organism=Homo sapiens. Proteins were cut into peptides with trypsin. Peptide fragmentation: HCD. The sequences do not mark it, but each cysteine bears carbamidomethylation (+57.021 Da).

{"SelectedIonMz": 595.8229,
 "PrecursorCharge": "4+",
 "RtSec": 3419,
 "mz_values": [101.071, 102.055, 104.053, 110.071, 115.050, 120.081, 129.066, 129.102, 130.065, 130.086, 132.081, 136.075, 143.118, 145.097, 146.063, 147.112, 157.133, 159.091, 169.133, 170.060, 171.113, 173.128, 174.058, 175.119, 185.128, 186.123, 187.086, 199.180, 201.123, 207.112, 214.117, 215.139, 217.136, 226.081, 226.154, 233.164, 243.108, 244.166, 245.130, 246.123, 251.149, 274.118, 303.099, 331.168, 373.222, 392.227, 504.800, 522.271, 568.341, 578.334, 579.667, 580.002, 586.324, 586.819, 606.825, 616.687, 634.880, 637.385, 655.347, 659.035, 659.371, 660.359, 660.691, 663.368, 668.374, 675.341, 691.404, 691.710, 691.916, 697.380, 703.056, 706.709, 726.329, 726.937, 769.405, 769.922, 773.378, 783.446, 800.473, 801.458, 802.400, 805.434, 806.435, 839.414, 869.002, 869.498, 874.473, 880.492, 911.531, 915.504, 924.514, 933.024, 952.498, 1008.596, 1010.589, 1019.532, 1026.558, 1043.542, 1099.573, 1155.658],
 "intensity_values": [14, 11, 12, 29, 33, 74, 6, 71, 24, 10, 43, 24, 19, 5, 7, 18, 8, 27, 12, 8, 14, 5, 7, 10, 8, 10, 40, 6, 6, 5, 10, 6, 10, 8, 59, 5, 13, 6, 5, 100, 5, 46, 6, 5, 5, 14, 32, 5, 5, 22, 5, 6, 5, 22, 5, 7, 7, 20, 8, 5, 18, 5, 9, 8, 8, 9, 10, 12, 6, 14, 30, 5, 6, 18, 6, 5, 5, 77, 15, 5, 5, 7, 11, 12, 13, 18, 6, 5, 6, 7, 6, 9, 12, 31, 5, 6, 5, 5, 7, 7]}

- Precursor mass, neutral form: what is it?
  It comes to 2379.262 Da, via (m/z − 1.00728) × 4.

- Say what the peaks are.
  y1 +K at 147.112 | y7 at 783.446 | y7^2+ at 392.227 | y8 +K at 911.531 | y9 +P at 1008.596 | y9^2+ at 504.800 | y10 +F at 1155.658 | y10^2+ at 578.334 | y11^2+ +L at 634.880 | y13^2+ +AL at 726.937 | y14^2+ +F at 800.473 | y15^2+ +H at 869.002 | y15^3+ at 579.667 | y16^2+ +Q at 933.024 | y18^3+ +NQ at 703.056 | b2 +SW at 274.118 | b16^3+ at 660.359 | y1-H2O at 129.102 | y1-NH3 at 130.086 | y6-H2O at 668.374 | y16-NH3^2+ at 924.514 | a2 at 246.123 | int(AL-CO) at 157.133 | int(AL) at 185.128 | int(PK) at 226.154 | int(NQ) at 243.108 | int(FP) at 245.130 | int(FPK) at 373.222 | immonium Q at 101.071 | immonium H at 110.071 | immonium F at 120.081 | immonium W at 159.091 | y15^3+ 13C at 580.002 | b16^3+ 13C at 660.691 | y15^2+ 13C at 869.498

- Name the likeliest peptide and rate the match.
  SWNQQHFALLFPKPQRPGTK
Confidence: 99%

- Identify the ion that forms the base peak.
  Peak at m/z 246.123, assigned a2: the first 2 residues (SW), charge 1+, minus CO.

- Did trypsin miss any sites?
  None were missed.

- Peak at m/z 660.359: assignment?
  The ion observed at m/z 660.359 is b16^3+. It represents the first 16 residues (SWNQQHFALLFPKPQR), charge 3+.